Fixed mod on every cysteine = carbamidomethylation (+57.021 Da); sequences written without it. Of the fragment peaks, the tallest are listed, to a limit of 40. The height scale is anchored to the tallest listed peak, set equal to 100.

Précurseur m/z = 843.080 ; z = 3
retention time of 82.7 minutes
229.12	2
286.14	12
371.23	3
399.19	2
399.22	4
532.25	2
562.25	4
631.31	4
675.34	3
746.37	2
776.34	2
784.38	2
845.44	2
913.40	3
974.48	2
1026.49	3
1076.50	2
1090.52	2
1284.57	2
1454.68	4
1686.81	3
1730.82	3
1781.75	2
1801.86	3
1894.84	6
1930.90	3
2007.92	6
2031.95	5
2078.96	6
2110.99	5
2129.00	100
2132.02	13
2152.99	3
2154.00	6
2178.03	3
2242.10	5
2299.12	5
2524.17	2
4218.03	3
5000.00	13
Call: DLGLPTEAYIAVEEIHDDGSPASK [firm]
Modified residues: none
Elemental formula: C110H171N27O41
Matched intensity: 68%
Bonds covered: 13 of 23
Residues the ladder does not order: D1-L2, A11-V12, D17-K24
Fragment ions:
229.12	2 b2
286.14	12 b3
371.23	3 a4
399.19	2 int PTEA
399.22	4 b4
532.25	2 unknown
562.25	4 int PTEAY
631.31	4 unknown
675.34	3 int PTEAYI
746.37	2 unknown
776.34	2 y8
784.38	2 y15++
845.44	2 unknown
913.40	3 y9
974.48	2 unknown
1026.49	3 y10
1076.50	2 unknown
1090.52	2 unknown
1284.57	2 y12
1454.68	4 y14
1686.81	3 unknown
1730.82	3 y16
1781.75	2 unknown
1801.86	3 y17
1894.84	6 unknown
1930.90	3 y18
2007.92	6 unknown
2031.95	5 y19
2078.96	6 unknown
2110.99	5 y20-H2O
2129.00	100 y20
2132.02	13 unknown
2152.99	3 unknown
2154.00	6 unknown
2178.03	3 unknown
2242.10	5 y21
2299.12	5 y22
2524.17	2 unknown
4218.03	3 unknown
5000.00	13 unknown

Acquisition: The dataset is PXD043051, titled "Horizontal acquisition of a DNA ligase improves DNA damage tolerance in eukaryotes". Sample: Adineta vaga. Sample conditions: material: whole animal soluble protein extract. The digesting enzyme was trypsin. Acquisition was done on timsTOF Pro.